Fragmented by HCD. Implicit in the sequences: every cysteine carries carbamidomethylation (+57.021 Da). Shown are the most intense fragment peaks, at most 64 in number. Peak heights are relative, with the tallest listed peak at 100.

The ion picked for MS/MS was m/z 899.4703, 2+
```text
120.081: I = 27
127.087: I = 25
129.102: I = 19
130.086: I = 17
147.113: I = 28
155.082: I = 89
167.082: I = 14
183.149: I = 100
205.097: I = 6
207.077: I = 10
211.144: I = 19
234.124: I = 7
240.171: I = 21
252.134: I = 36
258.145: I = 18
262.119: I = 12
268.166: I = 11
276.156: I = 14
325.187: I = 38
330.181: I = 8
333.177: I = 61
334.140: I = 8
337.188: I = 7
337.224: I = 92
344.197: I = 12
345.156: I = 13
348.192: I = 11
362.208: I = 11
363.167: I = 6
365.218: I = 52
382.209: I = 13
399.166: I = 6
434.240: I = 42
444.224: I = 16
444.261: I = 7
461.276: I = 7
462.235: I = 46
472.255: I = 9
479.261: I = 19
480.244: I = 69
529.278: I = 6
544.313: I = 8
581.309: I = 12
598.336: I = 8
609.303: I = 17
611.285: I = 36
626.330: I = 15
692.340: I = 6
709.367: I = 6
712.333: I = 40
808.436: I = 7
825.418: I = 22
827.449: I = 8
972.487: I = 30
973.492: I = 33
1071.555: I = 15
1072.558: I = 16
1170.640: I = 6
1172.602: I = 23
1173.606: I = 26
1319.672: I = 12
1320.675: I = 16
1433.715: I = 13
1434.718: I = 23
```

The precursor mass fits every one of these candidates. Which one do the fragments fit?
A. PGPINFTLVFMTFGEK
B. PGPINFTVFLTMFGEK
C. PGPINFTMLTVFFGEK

Option B: PGPINFTVFLTMFGEK. Totals of matched b and y ions: 14 for A, 17 for B and 14 for C.

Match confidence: firm
Fragment matches: 120.081 = imm(F), 127.087 = a2, 129.102 = y1-H2O, 130.086 = y1-NH3, 147.113 = y1, 155.082 = b2, 183.149 = internal-PI-CO, 205.097 = internal-FG, 211.144 = internal-PI, 234.124 = b3-H2O, 252.134 = b3, 258.145 = y2-H2O, 262.119 = internal-NF, 268.166 = internal-GPI, 276.156 = y2, 325.187 = internal-PIN, 330.181 = internal-FTV-H2O, 333.177 = y3, 334.140 = internal-FGE, 337.224 = a4, 344.197 = internal-FLT-H2O, 345.156 = internal-NFT-H2O, 348.192 = internal-FTV, 362.208 = internal-FLT, 363.167 = internal-NFT, 365.218 = b4, 382.209 = internal-GPIN, 461.276 = internal-TVFL, 462.235 = b5-NH3, 472.255 = internal-PINF, 479.261 = b5, 480.244 = y4, 598.336 = a6, 609.303 = b6-NH3, 611.285 = y5, 626.330 = b6, 709.367 = b7-H2O, 712.333 = y6, 808.436 = b8-H2O, 825.418 = y7, 972.487 = y8, 973.492 = y8 isotope, 1071.555 = y9, 1072.558 = y9 isotope, 1172.602 = y10, 1173.606 = y10 isotope, 1319.672 = y11, 1320.675 = y11 isotope, 1433.715 = y12, 1434.718 = y12 isotope